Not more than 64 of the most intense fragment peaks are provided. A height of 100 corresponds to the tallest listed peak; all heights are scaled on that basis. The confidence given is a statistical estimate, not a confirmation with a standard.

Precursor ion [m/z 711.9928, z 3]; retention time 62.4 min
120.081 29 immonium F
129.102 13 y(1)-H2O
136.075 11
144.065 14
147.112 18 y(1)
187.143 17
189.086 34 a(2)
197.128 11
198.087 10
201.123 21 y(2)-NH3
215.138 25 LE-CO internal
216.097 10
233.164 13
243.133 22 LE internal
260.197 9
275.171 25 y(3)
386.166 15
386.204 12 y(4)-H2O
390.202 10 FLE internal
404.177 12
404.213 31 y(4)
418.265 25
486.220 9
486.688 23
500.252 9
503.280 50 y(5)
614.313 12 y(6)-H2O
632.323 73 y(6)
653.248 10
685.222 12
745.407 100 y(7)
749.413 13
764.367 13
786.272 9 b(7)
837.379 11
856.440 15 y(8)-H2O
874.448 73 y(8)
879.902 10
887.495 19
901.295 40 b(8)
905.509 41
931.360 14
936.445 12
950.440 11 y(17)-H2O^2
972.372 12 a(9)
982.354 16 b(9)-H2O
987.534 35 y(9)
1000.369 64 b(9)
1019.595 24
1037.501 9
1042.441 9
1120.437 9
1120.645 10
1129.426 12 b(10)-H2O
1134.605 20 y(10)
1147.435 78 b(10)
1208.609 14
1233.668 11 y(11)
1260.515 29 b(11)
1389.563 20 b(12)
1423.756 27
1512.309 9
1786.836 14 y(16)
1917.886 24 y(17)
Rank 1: DTMDEGHDVFLEIEVEGAK
Probability: 0.99
Modified residues: none
Calculated monoisotopic mass: 2132.9572 Da
Error: -0.3 ppm
Share of listed intensity explained: 68%
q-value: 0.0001
Protein match: Guanylate kinase (gmk, P65219)
Observed mass: 2132.957 Da
Residues whose order the peaks leave open: D1-T2, D4-H7, G17-A18

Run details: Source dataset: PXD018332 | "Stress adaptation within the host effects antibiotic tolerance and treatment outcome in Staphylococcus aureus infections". Sample from Staphylococcus aureus. Sample conditions: extract: insoluble protein fraction, trypsin digest. The protease used was trypsin. Note that the instrument was Q Exactive.